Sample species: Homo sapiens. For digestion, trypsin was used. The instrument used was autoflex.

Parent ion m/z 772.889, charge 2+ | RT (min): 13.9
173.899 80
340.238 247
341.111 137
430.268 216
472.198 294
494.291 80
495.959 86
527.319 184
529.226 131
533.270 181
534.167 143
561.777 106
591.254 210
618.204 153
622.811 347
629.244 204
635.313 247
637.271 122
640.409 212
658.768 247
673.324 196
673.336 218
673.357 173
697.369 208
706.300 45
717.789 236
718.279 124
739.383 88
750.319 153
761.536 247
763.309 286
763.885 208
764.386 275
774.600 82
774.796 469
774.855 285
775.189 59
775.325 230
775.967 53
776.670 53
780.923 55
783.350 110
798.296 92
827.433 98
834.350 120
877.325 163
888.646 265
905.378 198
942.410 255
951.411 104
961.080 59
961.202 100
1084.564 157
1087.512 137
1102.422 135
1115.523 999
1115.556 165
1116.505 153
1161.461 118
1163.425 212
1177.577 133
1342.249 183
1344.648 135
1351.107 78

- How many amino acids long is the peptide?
  Its length is 14 residues.

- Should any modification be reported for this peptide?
  No modification to report.

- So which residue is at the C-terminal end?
  Lysine, symbol K.

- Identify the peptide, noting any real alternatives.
  SLTKPLAENEEGEK (prob. 0.99)

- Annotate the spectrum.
  430.268: b4; 527.319: b5; 591.254: y5; 635.313: b12(2+); 640.409: b6; 763.885: precursor-18(2+); 764.386: precursor-17(2+); 834.350: y7; 905.378: y8; 1115.523: y10; 1344.648: y12

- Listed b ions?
  b4, b5, b6 and b12.